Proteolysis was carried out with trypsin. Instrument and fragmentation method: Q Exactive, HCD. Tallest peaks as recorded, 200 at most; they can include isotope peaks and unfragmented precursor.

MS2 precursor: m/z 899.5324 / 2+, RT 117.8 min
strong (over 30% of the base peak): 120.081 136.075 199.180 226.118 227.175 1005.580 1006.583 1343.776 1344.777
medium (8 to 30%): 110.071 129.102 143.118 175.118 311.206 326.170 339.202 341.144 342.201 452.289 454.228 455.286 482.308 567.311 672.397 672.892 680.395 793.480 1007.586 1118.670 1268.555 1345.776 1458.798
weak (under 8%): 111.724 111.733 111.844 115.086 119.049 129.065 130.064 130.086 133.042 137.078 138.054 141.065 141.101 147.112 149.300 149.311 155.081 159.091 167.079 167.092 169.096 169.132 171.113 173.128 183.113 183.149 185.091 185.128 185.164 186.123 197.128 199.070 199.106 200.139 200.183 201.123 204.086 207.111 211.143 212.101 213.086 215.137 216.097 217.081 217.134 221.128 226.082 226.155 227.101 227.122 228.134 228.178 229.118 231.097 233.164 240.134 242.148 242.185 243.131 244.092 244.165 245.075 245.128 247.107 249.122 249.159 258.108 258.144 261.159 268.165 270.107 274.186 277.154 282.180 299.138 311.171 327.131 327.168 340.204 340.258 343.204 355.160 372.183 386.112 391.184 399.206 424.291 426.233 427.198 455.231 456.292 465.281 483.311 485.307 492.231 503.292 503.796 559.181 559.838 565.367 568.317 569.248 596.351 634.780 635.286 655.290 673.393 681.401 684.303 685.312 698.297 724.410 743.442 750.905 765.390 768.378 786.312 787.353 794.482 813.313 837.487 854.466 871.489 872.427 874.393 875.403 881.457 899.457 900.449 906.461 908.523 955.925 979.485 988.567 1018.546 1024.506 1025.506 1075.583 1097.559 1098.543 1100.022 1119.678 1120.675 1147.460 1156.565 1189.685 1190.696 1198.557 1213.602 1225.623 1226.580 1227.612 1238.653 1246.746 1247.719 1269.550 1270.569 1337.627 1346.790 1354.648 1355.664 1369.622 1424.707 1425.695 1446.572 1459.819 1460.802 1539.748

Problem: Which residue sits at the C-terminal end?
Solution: R = arginine.

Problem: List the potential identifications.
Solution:
* ILLDPGALPALQNPPIR [near certain, 99%]

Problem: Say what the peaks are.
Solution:
1005.580  y9
1006.583  y9 13C
227.175  b2
1343.776  y13
199.180  a2
1344.777  y13 13C
226.118  int(PGA)
339.202  int(PGAL)
482.308  y4
680.395  b7
672.397  y13 2+
1118.670  y10
672.892  y13 2+ 13C
1007.586  y9 13C2
175.118  y1
1345.776  y13 13C2
342.201  int(LLD)
793.480  b8
326.170  int(LDP)
341.144  int(DPGA)
455.286  b4
1458.798  y14
503.292  y9 2+
1119.678  y10 13C
681.401  b7 13C
183.149  int(LP-CO)
155.081  int(PG)
228.178  b2 13C
211.143  int(LP)
213.086  int(DP)
1189.685  y11
201.123  int(LD-CO)
596.351  y5
483.311  y4 13C
724.410  y6
794.482  b8 13C
169.096  int(PA)
340.204  int(PGAL) 13C
227.122  int(PGA) 13C
837.487  y7
185.091  int(DP-CO)
908.523  y8
229.118  int(LD)
340.258  b3
503.796  y9 2+ 13C
141.101  int(PA-CO)
673.393  y13 2+ 13C2
559.838  y10 2+
343.204  int(LLD) 13C
988.567  y9-NH3
200.183  a2 13C
242.148  int(LQ)
282.180  int(ALP)
1120.675  y10 13C2
456.292  b4 13C
129.065  int(GA)
465.281  y4-NH3
1346.790  y13 13C3
1190.696  y11 13C
270.107  int(DPG)
212.101  int(NP)
185.128  int(AL)